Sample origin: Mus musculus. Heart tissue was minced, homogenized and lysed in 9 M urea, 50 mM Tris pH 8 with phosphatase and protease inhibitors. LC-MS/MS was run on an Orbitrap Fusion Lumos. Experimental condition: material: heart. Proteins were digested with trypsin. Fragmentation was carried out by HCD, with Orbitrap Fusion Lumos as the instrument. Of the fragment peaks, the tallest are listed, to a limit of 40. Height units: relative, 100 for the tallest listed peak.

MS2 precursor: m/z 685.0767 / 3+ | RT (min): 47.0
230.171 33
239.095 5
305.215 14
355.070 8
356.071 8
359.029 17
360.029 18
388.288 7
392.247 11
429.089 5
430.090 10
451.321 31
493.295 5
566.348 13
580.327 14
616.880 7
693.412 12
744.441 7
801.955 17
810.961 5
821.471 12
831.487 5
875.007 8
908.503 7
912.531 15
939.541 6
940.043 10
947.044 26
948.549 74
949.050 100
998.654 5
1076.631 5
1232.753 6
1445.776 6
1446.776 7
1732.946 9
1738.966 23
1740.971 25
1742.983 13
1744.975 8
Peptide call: [TMTpro]-STSIQSFK[TMTpro]DK[TMTpro] 0.99
PTMs: a TMTpro tag on the N-terminus, a TMTpro tag on K8 and a TMTpro tag on K10
Monoisotopic mass: 2052.2037 Da
Error: +2.2 ppm
Bond coverage: 9 of 9
Taxon: Mus musculus
Order not fixed by the main ion series: none
Fragment annotation: 451.321 y1, 566.348 y2, 998.654 y3, 1232.753 y5, 616.880 y5++, 831.487 y9++, 392.247 b1, 493.295 b2, 580.327 b3, 693.412 b4, 821.471 b5, 908.503 b6, 744.441 b8++, 801.955 b9++, 305.215 tag ion